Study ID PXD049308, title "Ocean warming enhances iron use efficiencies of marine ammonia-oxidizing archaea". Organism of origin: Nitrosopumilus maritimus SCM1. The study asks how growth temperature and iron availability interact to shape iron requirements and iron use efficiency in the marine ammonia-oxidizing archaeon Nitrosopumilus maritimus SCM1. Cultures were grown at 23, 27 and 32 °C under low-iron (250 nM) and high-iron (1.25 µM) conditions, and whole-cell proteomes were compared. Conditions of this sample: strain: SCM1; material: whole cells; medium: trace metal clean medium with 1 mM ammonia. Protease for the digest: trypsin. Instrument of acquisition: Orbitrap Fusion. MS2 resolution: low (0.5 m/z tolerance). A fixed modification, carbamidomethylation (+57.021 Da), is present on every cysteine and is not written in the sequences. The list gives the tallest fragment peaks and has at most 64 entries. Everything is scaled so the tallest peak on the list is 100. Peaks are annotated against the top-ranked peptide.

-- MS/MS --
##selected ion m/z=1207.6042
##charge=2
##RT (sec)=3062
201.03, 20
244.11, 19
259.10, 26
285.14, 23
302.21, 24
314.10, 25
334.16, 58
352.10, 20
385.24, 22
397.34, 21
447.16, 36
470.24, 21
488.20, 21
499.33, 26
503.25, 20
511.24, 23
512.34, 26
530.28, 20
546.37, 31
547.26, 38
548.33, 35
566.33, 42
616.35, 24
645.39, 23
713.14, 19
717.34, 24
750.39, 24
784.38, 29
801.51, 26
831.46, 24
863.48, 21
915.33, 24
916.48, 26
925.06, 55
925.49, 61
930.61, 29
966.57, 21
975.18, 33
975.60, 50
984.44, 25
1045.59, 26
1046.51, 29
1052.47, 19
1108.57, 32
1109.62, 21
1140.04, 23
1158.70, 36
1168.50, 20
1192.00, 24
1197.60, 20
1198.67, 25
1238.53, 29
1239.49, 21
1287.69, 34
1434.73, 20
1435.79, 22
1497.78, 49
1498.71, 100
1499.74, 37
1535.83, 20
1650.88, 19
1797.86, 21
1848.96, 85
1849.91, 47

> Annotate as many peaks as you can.
546.37 (y5), 831.46 (y8 +DAV), 930.61 (y9 +V), 1045.59 (y10 +D), 1158.70 (y11 +L), 1287.69 (y12 +E), 1434.73 (y13 +F), 1535.83 (y14 +T), 1650.88 (y15 +D), 1848.96 (y17 +PT), 925.06 (y17^2), 975.60 (y18^2 +T), 352.10 (b3 +TYS), 566.33 (b5 +IT), 966.57 (y18-H2O^2), 334.16 (b3-H2O), 1238.53 (b11-H2O), 645.39 (y6 or b6-H2O), 1198.67 (prec-H2O^2), 1239.49 (b11-H2O iso1), 1435.79 (y13 iso1), 1849.91 (y17 iso1)

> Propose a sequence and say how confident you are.
TYSITPTDTFELDVDAVTNIAK (prob. 99%)

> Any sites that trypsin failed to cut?
No, none.

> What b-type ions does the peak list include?
b3 and b5.

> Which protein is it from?
UBA/THIF-type NAD/FAD binding protein (Nmar_1548, A9A4Z0), residues 366 to 387.

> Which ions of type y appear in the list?
y5, y8, y9, y10, y11, y12, y13, y14, y15, y17 and y18.